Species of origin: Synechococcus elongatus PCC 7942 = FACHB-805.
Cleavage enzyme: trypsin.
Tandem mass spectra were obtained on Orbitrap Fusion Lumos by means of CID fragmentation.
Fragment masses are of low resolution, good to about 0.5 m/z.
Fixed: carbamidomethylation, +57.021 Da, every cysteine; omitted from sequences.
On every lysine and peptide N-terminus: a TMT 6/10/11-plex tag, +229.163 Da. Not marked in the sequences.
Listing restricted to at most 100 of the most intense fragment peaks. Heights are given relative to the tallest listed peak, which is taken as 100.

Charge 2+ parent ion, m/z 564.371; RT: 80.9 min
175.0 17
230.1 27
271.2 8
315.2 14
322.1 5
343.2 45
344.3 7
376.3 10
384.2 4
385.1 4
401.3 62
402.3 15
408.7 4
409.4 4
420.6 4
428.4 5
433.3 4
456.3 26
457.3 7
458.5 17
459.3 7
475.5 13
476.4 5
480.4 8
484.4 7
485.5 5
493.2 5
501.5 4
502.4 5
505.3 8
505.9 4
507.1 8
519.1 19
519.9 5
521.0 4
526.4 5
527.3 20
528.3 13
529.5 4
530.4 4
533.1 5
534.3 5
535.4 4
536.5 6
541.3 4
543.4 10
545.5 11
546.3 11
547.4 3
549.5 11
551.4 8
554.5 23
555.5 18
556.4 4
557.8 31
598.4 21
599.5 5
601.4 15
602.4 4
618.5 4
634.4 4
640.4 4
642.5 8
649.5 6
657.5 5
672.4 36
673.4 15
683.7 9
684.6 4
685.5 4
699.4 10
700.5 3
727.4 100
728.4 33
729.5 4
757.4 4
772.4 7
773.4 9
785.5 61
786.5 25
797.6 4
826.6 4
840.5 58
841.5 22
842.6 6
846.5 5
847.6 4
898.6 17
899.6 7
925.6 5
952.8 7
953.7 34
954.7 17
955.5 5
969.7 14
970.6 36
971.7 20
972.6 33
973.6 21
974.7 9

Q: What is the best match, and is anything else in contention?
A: LLAAEILR - 99%

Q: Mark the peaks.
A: 727.4 (b5), 401.3 (y3), 785.5 (y7), 840.5 (b6), 343.2 (b1), 672.4 (y6), 953.7 (b7), 728.4 (b5 iso1), 456.3 (b2), 786.5 (y7 iso1), 841.5 (b6 iso1), 598.4 (b4), 527.3 (b3), 175.0 (y1), 954.7 (b7 iso1), 673.4 (y6 iso1), 601.4 (y5), 402.3 (y3 iso1), 315.2 (a1), 699.4 (a5), 271.2 (y2-NH3), 457.3 (b2 iso1), 428.4 (a2), 599.5 (b4 iso1), 925.6 (a7), 602.4 (y5 iso1)

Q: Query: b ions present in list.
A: b1, b2, b3, b4, b5, b6 and b7.